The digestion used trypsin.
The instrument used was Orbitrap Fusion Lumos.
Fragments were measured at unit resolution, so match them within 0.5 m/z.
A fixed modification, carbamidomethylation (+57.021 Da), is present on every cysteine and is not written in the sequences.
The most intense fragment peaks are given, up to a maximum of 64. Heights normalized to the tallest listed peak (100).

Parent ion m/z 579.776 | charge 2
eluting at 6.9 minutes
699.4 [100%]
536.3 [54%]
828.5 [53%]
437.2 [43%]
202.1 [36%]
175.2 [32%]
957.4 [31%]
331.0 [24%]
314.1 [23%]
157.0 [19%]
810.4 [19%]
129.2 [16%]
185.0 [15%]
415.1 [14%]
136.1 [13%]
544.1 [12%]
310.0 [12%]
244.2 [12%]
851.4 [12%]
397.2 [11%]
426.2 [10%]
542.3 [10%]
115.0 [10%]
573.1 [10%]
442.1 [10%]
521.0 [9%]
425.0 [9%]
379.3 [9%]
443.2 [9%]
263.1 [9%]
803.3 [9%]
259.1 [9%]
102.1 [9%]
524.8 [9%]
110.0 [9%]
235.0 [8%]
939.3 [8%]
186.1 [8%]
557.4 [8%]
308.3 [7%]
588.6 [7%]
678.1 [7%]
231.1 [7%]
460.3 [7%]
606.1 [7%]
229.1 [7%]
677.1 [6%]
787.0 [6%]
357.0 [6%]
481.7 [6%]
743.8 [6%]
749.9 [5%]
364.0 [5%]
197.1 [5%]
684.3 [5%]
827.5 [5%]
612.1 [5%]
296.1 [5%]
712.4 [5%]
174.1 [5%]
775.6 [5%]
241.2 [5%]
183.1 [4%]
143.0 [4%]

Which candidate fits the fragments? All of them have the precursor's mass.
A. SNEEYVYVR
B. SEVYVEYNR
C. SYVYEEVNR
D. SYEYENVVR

A fits best.

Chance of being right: 99%
Fragment ions: [(175.2, "y1"), (437.2, "y3"), (536.3, "y4"), (699.4, "y5"), (828.5, "y6"), (415.1, "y6++"), (957.4, "y7"), (202.1, "b2"), (331.0, "b3"), (460.3, "b4"), (810.4, "y6-H2O"), (185.0, "b2-NH3"), (314.1, "b3-NH3"), (442.1, "b4-H2O"), (606.1, "b5-NH3"), (174.1, "a2"), (136.1, "Y immonium")]